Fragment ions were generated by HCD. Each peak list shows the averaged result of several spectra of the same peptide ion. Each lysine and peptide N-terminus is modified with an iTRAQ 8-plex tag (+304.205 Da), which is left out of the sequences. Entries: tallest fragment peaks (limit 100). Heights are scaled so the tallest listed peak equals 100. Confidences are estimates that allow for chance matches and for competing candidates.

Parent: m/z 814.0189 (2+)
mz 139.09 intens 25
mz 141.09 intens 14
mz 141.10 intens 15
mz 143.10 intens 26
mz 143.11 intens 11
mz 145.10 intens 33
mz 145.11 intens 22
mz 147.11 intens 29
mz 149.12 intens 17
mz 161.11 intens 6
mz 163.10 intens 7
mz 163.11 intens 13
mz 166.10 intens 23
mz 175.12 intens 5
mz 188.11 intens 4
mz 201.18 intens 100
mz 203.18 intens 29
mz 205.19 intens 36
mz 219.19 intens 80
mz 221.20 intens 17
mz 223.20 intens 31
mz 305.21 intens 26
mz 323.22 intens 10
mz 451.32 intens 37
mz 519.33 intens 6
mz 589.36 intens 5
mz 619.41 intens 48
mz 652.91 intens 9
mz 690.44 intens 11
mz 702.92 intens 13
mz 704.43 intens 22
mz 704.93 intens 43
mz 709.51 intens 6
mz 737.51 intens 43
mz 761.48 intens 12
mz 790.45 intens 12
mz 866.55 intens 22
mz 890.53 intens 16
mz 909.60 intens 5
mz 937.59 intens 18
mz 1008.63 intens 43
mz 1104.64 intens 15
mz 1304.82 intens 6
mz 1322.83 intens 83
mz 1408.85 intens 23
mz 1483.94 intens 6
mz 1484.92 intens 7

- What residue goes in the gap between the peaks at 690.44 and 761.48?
  The difference is 71.04, which corresponds to alanine (A), residue mass 71.04.

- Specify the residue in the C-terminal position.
  K, lysine.

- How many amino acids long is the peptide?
  Peptide length = 7 residues.

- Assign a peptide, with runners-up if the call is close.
  KEAAPAK [near certain, 99%]

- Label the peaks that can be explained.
  intact tag at 305.21, y1 at 451.32, y3 at 619.41, y4 at 690.44, a1 at 709.51, b1 at 737.51, y5 at 761.48, b2 at 866.55, y6 at 890.53, a3 at 909.60, b3 at 937.59, b4 at 1008.63

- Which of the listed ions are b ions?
  b1, b2, b3 and b4.

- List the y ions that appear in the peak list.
  y1, y3, y4, y5 and y6.

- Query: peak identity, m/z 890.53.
  At m/z 890.53 the ion is y6, which denotes the last 6 residues (EAAPAK), charge 1+.

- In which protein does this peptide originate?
  Bifunctional aldehyde-alcohol dehydrogenase AdhE (adhE, P0A9Q7), residues 876 to 882.